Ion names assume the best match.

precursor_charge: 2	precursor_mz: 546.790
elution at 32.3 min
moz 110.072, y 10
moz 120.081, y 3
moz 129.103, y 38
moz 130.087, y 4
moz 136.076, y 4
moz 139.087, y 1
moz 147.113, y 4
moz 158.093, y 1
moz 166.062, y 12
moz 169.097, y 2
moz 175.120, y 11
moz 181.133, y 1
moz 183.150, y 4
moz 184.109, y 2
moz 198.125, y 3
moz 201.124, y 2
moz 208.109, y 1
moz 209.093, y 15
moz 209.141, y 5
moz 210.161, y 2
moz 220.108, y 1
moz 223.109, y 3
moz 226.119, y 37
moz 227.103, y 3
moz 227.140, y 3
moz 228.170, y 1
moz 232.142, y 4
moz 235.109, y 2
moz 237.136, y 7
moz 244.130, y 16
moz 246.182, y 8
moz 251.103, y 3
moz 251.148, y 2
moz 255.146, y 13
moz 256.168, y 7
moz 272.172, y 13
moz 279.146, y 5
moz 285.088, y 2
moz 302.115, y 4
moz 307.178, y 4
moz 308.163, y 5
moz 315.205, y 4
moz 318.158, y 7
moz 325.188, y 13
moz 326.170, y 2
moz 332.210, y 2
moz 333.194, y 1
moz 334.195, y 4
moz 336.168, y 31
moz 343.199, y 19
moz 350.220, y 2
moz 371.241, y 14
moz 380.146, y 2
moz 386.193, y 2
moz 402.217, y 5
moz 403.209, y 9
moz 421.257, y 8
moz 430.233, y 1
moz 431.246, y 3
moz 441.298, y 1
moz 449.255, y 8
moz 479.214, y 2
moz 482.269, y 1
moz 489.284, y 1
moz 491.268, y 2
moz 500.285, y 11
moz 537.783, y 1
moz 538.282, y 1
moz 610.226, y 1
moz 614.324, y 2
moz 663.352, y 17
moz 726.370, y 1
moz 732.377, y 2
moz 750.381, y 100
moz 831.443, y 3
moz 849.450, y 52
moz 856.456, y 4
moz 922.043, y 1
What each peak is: 175.120 = y1 +R, 272.172 = y2 +P, 371.241 = y3 +V, 500.285 = y4 +E, 663.352 = y5 +Y, 750.381 = y6 +S, 849.450 = y7 +V, 244.130 = b2 +DK, 343.199 = b3 +V, 430.233 = b4 +S, 158.093 = y1-NH3, 255.146 = y2-NH3, 482.269 = y4-H2O, 732.377 = y6-H2O, 831.443 = y7-H2O, 226.119 = b2-H2O, 227.103 = b2-NH3, 325.188 = b3-H2O, 326.170 = b3-NH3, 315.205 = a3, 537.783 = p-H2O++, 538.282 = p-NH3++, 223.109 = internal SY-CO, 228.170 = internal KV, 251.103 = internal SY, 380.146 = internal SYE, 479.214 = internal VSYE, 136.076 = immonium Y
Assignment: DKVSYEVPR
ID confidence: 99%
Not ruled out: none
Elemental formula: C48H77N13O16
Calculated mass: 1091.5611 Da
Intensity explained: 58%
Order taken from the database: D1-K2

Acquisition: The material is from Homo sapiens. Fragmentation was carried out by HCD.